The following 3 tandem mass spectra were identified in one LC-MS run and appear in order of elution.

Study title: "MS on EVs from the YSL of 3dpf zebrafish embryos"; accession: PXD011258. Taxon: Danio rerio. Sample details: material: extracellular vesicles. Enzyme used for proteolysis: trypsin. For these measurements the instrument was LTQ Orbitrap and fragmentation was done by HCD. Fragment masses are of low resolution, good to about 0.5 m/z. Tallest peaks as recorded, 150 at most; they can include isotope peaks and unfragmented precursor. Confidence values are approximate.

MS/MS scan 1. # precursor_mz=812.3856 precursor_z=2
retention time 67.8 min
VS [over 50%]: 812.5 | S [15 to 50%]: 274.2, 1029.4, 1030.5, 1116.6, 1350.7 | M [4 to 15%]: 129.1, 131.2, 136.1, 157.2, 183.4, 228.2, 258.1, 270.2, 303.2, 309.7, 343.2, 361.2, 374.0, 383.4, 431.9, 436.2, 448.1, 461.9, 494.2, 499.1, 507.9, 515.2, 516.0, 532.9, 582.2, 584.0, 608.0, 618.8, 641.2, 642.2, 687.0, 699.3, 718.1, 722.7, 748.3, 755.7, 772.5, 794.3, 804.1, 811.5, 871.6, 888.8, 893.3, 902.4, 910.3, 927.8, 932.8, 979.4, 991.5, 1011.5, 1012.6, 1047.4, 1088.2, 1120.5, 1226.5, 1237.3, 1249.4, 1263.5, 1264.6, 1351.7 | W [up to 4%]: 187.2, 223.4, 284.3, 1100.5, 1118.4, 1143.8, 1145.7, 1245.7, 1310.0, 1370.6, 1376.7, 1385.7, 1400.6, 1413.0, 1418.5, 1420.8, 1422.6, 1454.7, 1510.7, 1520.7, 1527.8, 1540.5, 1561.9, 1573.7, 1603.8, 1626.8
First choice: LC[Carbamidomethyl]SFSPC[Carbamidomethyl]IEQVQR (0.99)
Theoretical neutral mass: 1622.7545 Da | Bonds covered: 7 of 12 | Source protein: tRNA (Adenine(58)-N(1))-methyltransferase catalytic subunit TRMT61A isoform X1 (trmt61a, A0AC58H0T8) | Taxon: Danio rerio | Precursor neutral mass: 1622.757 Da
Explained peaks: 157.2 is y1-H2O | 274.2 is b2 | 303.2 is y2 | 343.2 is b3-H2O | 361.2 is b3 | 515.2 is y8++ | 772.5 is y6 | 1011.5 is y8-H2O | 1029.4 is y8 | 1030.5 is y8 13C | 1116.6 is y9 | 1245.7 is y10-H2O | 1350.7 is y11 | 1351.7 is y11 13C | 1510.7 is y12

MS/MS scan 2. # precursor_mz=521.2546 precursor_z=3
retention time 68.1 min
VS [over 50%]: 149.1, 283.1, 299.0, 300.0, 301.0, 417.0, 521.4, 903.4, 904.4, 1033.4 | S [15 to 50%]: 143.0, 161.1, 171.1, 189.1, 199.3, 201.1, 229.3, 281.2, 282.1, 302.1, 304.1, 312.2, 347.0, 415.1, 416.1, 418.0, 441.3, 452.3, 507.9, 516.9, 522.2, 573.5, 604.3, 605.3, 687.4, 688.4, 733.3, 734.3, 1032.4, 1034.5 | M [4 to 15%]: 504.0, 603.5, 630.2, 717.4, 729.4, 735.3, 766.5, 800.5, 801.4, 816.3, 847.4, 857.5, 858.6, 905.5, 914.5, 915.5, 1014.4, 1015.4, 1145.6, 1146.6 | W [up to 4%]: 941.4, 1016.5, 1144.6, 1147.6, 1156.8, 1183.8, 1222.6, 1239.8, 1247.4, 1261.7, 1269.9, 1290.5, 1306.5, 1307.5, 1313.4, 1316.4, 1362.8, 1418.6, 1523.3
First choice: STDLIEGLEYEHR (0.99)
Theoretical neutral mass: 1560.7420 Da | Bonds covered: 10 of 12 | Source protein: Titin isoform X1 (ttn.1, A0AC58GHJ4) | Taxon: Danio rerio | Precursor neutral mass: 1560.742 Da
Explained peaks: 161.1 is a2 | 171.1 is b2-H2O | 189.1 is b2 | 283.1 is y6+++ | 304.1 is b3 | 312.2 is y2 | 417.0 is b4 | 441.3 is y3 | 452.3 is y7++ | 516.9 is y8++ | 573.5 is y9++ | 604.3 is y4 | 630.2 is y10++ | 687.4 is y11++ | 733.3 is y5 | 903.4 is y7 | 941.4 is b9-NH3 | 1014.4 is y8-H2O | 1032.4 is y8 | 1145.6 is y9

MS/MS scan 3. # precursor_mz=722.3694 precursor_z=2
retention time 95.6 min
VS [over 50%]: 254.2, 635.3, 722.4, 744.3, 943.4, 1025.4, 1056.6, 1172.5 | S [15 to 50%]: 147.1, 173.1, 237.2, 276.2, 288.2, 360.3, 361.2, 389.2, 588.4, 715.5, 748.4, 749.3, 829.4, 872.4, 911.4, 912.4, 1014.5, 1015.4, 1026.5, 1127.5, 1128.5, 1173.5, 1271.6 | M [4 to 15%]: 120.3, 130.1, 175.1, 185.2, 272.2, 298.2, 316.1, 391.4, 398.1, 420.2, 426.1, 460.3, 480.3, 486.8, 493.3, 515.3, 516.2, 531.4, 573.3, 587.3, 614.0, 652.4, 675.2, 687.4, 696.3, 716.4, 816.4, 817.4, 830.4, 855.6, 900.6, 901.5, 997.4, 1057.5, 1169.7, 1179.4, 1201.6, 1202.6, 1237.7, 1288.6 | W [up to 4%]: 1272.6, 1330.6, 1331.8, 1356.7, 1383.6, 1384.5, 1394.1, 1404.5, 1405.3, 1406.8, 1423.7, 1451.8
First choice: ATVFNYLSQC[Carbamidomethyl]IK (0.99)
Theoretical neutral mass: 1442.7228 Da | Bonds covered: 8 of 11 | Precursor neutral mass: 1442.724 Da
Explained peaks: 130.1 is y1-NH3 | 147.1 is y1 | 173.1 is b2 | 254.2 is b3-H2O | 272.2 is b3 | 420.2 is y3 | 515.3 is b5-H2O | 516.2 is b5-NH3 | 587.3 is y9++ | 635.3 is y5 | 696.3 is b6 | 748.4 is y6 | 749.3 is y6 13C | 911.4 is y7 | 912.4 is y7 13C | 1025.4 is y8 | 1026.5 is y8 13C | 1172.5 is y9 | 1173.5 is y9 13C | 1271.6 is y10 | 1272.6 is y10 13C